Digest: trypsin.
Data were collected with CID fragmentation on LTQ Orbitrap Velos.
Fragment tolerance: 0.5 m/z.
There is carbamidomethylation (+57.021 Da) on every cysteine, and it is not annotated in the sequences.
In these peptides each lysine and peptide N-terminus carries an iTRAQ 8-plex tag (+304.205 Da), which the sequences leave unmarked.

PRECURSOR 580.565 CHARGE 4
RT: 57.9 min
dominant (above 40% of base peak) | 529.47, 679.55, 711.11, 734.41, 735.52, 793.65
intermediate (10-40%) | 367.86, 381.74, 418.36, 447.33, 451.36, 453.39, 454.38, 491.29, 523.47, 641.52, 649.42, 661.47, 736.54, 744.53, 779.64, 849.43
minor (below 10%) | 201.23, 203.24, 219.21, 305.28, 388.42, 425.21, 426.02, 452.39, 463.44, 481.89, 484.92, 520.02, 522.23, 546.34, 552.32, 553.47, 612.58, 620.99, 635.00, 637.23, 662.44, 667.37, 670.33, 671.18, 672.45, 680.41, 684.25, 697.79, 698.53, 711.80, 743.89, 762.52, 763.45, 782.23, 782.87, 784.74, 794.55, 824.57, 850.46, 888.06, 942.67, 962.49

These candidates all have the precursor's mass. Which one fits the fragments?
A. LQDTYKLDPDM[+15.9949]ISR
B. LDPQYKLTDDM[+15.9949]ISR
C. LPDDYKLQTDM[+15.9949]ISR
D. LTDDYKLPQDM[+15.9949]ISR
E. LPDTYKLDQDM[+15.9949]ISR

LQDTYKLDPDM[+15.9949]ISR, option A.

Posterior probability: 0.99
Ion assignments:
mz,ion
734.41,y6
679.55,b6^2+
735.52,y6 13C
793.65,b8^2+
367.86,y6^2+
849.43,y7
661.47,b3
418.36,b1
381.74,b4^2+
779.64,y10^2+
744.53,b4-H2O
762.52,b4
697.79,y9^2+
546.34,b2
481.89,y8^2+
850.46,y7 13C
962.49,y8
425.21,y7^2+
522.23,y4
662.44,b3 13C
763.45,b4 13C